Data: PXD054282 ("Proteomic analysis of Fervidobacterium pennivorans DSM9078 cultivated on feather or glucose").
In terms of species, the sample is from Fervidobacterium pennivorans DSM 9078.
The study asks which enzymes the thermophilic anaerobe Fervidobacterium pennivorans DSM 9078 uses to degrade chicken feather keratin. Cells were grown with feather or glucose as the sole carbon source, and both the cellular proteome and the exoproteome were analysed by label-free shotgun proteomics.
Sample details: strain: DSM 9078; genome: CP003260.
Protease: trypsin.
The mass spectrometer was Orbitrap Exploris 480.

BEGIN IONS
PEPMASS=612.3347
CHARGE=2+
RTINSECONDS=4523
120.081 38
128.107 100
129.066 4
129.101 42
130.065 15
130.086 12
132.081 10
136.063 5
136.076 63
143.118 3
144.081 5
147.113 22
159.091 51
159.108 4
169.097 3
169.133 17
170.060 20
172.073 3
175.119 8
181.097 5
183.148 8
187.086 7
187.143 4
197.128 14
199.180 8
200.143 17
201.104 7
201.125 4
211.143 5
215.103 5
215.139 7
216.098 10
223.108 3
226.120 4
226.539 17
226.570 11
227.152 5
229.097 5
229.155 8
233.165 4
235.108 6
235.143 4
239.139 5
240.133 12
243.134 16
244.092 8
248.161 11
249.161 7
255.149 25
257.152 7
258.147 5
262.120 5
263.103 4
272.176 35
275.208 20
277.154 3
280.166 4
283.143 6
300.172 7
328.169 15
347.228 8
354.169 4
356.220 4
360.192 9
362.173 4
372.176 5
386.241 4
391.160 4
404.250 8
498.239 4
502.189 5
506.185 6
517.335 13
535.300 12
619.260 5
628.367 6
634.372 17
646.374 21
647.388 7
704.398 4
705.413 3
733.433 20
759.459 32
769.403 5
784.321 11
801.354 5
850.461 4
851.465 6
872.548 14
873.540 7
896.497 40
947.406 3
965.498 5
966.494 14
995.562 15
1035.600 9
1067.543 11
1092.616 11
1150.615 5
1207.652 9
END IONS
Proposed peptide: MPVYVVGGFVR (99%)
Mass error: +1.3 ppm
Explained intensity: 23%
Bonds covered: 7 of 10
Assigned peaks: 136.076 -> immonium Y; 896.497 -> y8; 120.081 -> immonium F; 733.433 -> y7; 634.372 -> y6; 995.562 -> y9; 328.169 -> b3; 535.300 -> y5; 1092.616 -> y10; 360.192 -> int PVY; 175.119 -> y1; 300.172 -> a3; 201.104 -> a2; 229.097 -> b2; 262.120 -> int GGF
Looks chimeric with: WLTNNGDYLLELEKK, charge 3, m/z 612.66; its peaks: 147.113 -> y1; 275.208 -> y2; 404.250 -> y3; 517.335 -> y4; 646.374 -> y5; 759.459 -> y6; 801.354 -> b7; 872.548 -> y7; 1035.600 -> y8; 1207.652 -> y10